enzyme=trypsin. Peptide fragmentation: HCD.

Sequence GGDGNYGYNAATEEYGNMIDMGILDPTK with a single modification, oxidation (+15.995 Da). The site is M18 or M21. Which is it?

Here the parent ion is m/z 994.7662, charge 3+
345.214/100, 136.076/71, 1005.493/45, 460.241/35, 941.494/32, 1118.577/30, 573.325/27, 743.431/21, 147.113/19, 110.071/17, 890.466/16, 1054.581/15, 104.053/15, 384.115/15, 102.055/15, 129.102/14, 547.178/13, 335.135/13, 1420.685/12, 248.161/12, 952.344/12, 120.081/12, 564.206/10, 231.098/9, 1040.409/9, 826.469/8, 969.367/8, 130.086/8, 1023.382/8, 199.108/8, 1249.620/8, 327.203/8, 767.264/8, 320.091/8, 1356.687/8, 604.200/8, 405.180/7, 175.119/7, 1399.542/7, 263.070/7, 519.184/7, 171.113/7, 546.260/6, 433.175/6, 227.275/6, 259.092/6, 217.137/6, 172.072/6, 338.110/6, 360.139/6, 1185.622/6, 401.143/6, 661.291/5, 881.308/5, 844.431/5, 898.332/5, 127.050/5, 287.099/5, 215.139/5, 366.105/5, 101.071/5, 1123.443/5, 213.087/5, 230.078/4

Answer: M21 (GGDGNYGYNAATEEYGNMIDM[Oxidation]GILDPTK). The assignment to M21 agrees with y8 at 890.466, y9 at 1005.493 and y10 at 1118.577, while the assignment to M18 does not.

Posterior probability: 0.99
Peak annotations: 147.113 (y1 +K); 248.161 (y2 +T); 345.214 (y3 +P); 460.241 (y4 +D); 573.325 (y5 +L); 743.431 (y7 +GI); 890.466 (y8 +M[Oxidation]); 1005.493 (y9 +D); 1118.577 (y10 +I); 1249.620 (y11 +M); 1420.685 (y13 +GN); 230.078 (b3 +GGD); 287.099 (b4 +G); 401.143 (b5 +N); 564.206 (b6 +Y); 898.332 (b9 +GYN); 969.367 (b10 +A); 1040.409 (b11 +A); 1399.542 (b14 +TEE); 129.102 (y1-H2O); 130.086 (y1-NH3); 327.203 (y3-H2O); 826.469 (y8-CH4SO); 941.494 (y9-CH4SO); 1054.581 (y10-CH4SO); 1185.622 (y11-CH4SO); 1356.687 (y13-CH4SO); 384.115 (b5-NH3); 547.178 (b6-NH3); 604.200 (b7-NH3); 767.264 (b8-NH3); 881.308 (b9-NH3); 952.344 (b10-NH3); 1023.382 (b11-NH3); 1123.443 (b12-H2O); 171.113 (int. GI); 172.072 (int. GN); 199.108 (int. PT); 213.087 (int. DP); 231.098 (int. TE); 259.092 (int. EE); 263.070 (int. DM[Oxidation]); 320.091 (int. DM[Oxidation]G); 335.135 (int. GNY); 360.139 (int. TEE); 433.175 (int. IDM[Oxidation]G); 102.055 (imm E); 104.053 (imm M); 136.076 (imm Y)